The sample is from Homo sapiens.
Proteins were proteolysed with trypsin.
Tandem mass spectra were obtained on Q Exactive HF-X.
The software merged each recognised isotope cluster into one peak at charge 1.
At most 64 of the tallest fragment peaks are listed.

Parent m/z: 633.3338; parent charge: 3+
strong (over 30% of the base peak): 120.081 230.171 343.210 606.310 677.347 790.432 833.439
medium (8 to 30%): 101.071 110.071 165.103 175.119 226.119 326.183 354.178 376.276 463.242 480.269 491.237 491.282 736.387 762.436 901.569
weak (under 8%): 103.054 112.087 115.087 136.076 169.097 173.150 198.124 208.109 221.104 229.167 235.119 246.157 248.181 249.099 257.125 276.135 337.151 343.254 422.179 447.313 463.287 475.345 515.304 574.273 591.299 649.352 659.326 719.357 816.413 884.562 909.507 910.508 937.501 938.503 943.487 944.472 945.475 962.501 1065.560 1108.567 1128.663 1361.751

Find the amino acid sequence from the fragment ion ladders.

The precursor at m/z 633.3338 with charge 3+ has a neutral mass of 1896.980 Da.

Stepping through the y ions from the C-terminus, beginning from water plus a proton (19.018):
y1 175.119: +156.101 = R
y2 246.157: +71.038 = A
y3 343.210: +97.053 = P
y4 480.269: +137.059 = H
y6 736.387: +256.118 = tentatively Q + Q
y7 833.439: +97.052 = P
y9 1108.567: +275.128 = a gap that may be F + Q (this step gives no order)
MH+ exceeds the last y ion by 789.42, corresponding to a stretch of undetermined residues

Start at 1.007 (a proton) and follow the b series from the N-terminus:
b2 491.282: +490.275 = a gap that may be F + N, after taking off the terminal +229.16 (this step gives no order)
b3 606.310: +115.028 = D
b4 677.347: +71.037 = A
b5 790.432: +113.085 = L/I
b6 937.501: +147.069 = F
b7 1065.560: +128.059 = Q

These singly charged ions give only part of the sequence: <490.275>DALFQP<256.118>HPAR. L = Leu or Ile.

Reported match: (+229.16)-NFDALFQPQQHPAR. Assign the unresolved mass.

(+229.16)-NF weighs 490.274, for the gap of 490.275.
QQ weighs 256.117, for the gap of 256.118.
Peptide mass: 1896.980 Da (calculated).

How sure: 99%
Peak identities:
  101.071 imm. Q
  110.071 imm. H
  112.087 imm. R-NH3
  120.081 imm. F
  169.097 int PA
  175.119 y1+
  198.124 int QP-CO
  226.119 int QP
  230.171 whole tag
  235.119 int HP
  246.157 y2+
  257.125 int QQ
  276.135 int FQ
  326.183 y3-NH3+
  343.210 y3+
  354.178 int QPQ
  463.242 y4-NH3+
  463.287 a2+
  480.269 y4+
  491.237 int PQQH
  491.282 b2+
  591.299 y5-NH3+
  606.310 b3+
  649.352 a4+
  659.326 int PQQHPA
  677.347 b4+
  719.357 y6-NH3+
  736.387 y6+
  762.436 a5+
  790.432 b5+
  816.413 y7-NH3+
  833.439 y7+
  909.507 a6+
  937.501 b6+
  944.472 y8-NH3+
  1065.560 b7+
  1108.567 y9+